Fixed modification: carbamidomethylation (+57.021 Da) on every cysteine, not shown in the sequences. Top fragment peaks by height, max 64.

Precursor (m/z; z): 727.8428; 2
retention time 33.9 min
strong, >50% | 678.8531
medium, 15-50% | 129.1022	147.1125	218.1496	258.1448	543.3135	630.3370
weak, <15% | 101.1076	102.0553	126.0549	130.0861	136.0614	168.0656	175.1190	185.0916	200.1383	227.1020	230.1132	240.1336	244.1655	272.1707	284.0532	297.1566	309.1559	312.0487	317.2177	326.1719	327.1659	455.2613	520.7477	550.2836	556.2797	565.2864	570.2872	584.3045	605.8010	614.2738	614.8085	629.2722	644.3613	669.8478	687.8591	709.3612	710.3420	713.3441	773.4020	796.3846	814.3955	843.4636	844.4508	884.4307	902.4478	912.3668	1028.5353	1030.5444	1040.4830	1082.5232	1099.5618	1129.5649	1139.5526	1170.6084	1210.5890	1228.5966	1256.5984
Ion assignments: 101.1076 a1, 102.0553 imm E, 129.1022 y1-H2O, 130.0861 y1-NH3, 147.1125 y1, 200.1383 y2-H2O, 218.1496 y2, 227.1020 internal-PE, 240.1336 b2-H2O, 258.1448 b2, 317.2177 y3, 326.1719 internal-PEV, 327.1659 b3-H3PO4, 455.2613 b4-H3PO4, 520.7477 b9-H3PO4^2, 543.3135 y5, 550.2836 y10-H3PO4^2, 570.2872 b10-H3PO4^2, 584.3045 b5-H3PO4, 605.8010 b11-H3PO4^2, 614.8085 y11-H3PO4^2, 644.3613 y6, 678.8531 precursor-H3PO4^2, 713.3441 b6-H3PO4, 773.4020 y7, 814.3955 b7-H3PO4, 884.4307 y8-H2O, 902.4478 y8, 912.3668 b7, 1030.5444 y9, 1040.4830 b9-H3PO4, 1099.5618 y10-H3PO4, 1139.5526 b10-H3PO4, 1210.5890 b11-H3PO4, 1228.5966 y11-H3PO4
Proposed peptide: KES[+79.9663]KEETPEVAK
Probability correct: 99%
Competing matches: n/a
Modified residues: phosphorylation on S3
Formula: C58H100N15O26P
Calculated monoisotopic mass: 1453.6702 Da
Share of listed intensity explained: 70%
Cleavages seen: 9 of 11
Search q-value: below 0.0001
Order not fixed by the main ion series: K1-E2, P8-E9

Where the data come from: Species in the dataset: Macaca mulatta and Rattus norvegicus. Sample details: material: dorsolateral prefrontal cortex; time: 25.3 years of age; age group: aged; extract: heat-stable fraction, TiO2 phosphopeptide enrichment. The proteins underwent trypsin digestion. The measurements were made on Q Exactive.